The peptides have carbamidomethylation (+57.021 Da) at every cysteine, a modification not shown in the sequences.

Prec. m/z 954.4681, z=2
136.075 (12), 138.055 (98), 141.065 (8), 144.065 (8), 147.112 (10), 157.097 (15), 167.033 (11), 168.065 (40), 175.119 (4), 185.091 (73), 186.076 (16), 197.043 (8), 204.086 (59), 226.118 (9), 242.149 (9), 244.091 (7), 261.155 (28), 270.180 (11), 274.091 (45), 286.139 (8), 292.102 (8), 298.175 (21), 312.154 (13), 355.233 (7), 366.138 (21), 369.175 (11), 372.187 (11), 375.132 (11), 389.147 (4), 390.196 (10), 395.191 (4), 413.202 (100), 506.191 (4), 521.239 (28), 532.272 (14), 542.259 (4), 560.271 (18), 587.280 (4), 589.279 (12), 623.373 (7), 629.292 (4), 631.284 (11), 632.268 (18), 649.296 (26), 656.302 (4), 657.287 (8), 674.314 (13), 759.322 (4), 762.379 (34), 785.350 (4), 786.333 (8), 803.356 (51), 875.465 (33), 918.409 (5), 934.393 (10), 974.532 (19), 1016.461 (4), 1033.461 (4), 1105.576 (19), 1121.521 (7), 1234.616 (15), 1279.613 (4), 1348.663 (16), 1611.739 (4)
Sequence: (+26)-TGLDFNEMVLLQMENK [high]
Modifications: an acetaldehyde adduct on the N-terminus
Monoisotopic mass: 1906.9169 Da
Explained intensity: 62%
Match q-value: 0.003
Observed mass: 1906.922 Da
Ions assigned:
136.075 12 none
138.055 98 none
141.065 8 none
144.065 8 none
147.112 10 y1
157.097 15 a2
167.033 11 none
168.065 40 none
175.119 4 none
185.091 73 b2
186.076 16 none
197.043 8 none
204.086 59 none
226.118 9 none
242.149 9 int LQ
244.091 7 int NE
261.155 28 y2
270.180 11 a3
274.091 45 none
286.139 8 int GLD
292.102 8 none
298.175 21 b3
312.154 13 none
355.233 7 int LLQ
366.138 21 none
369.175 11 none
372.187 11 y3-H2O
375.132 11 int NEM
389.147 4 int QME
390.196 10 y3
395.191 4 b4-H2O
413.202 100 b4
506.191 4 none
521.239 28 y4
532.272 14 a5
542.259 4 b5-H2O
560.271 18 b5
587.280 4 none
589.279 12 none
623.373 7 none
629.292 4 none
631.284 11 y5-H2O
632.268 18 y5-NH3
649.296 26 y5
656.302 4 b6-H2O
657.287 8 b6-NH3
674.314 13 b6
759.322 4 none
762.379 34 y6
785.350 4 b7-H2O
786.333 8 b7-NH3
803.356 51 b7
875.465 33 y7
918.409 5 none
934.393 10 b8
974.532 19 y8
1016.461 4 none
1033.461 4 b9
1105.576 19 y9
1121.521 7 none
1234.616 15 y10
1279.613 4 none
1348.663 16 y11
1611.739 4 none

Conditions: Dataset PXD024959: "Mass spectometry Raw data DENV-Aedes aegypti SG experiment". Organisms in this study: Aedes aegypti and Dengue virus. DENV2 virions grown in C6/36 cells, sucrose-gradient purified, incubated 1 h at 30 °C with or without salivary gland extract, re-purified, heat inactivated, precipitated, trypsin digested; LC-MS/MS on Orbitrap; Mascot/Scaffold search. The peptides result from digestion with trypsin.